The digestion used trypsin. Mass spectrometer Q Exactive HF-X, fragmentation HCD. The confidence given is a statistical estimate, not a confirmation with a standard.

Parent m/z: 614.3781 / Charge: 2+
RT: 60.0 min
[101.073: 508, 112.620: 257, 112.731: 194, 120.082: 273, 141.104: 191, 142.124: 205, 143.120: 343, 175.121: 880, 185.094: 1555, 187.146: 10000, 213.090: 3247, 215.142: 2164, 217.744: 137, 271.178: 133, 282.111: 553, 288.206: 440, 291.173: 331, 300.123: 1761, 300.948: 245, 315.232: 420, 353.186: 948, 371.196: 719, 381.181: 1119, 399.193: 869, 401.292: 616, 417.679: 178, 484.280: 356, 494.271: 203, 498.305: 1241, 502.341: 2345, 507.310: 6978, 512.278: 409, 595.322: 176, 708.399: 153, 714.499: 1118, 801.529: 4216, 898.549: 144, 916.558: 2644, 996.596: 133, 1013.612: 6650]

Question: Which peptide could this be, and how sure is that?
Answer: TLPDSVLTLIR
Assignment confidence: 99%

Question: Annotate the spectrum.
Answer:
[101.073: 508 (?), 112.620: 257 (?), 112.731: 194 (?), 120.082: 273 (?), 141.104: 191 (?), 142.124: 205 (?), 143.120: 343 (?), 175.121: 880 (y1), 185.094: 1555 (internal PD-CO), 187.146: 10000 (a2), 213.090: 3247 (internal PD), 215.142: 2164 (b2), 217.744: 137 (?), 271.178: 133 (y2-NH3), 282.111: 553 (internal PDS-H2O), 288.206: 440 (y2), 291.173: 331 (?), 300.123: 1761 (internal PDS), 300.948: 245 (?), 315.232: 420 (?), 353.186: 948 (?), 371.196: 719 (?), 381.181: 1119 (?), 399.193: 869 (internal PDSV), 401.292: 616 (y3), 417.679: 178 (?), 484.280: 356 (?), 494.271: 203 (?), 498.305: 1241 (y9-H2O++), 502.341: 2345 (y4), 507.310: 6978 (y9++), 512.278: 409 (internal PDSVL), 595.322: 176 (b6-H2O), 708.399: 153 (b7-H2O), 714.499: 1118 (y6), 801.529: 4216 (y7), 898.549: 144 (y8-H2O), 916.558: 2644 (y8), 996.596: 133 (?), 1013.612: 6650 (y9)]

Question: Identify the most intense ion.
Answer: At m/z 187.146 the ion is a2, which denotes the first 2 residues (TL), charge 1+, minus CO.

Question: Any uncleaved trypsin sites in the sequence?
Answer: No.

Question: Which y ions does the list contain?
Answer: y1, y2, y3, y4, y6, y7, y8 and y9.

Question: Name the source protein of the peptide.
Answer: Carbamoyl phosphate synthase small chain (carA, A0AB35FX34, Leuconostoc gelidum), residues 223 to 233 (not unique: other genes encoding it, 1).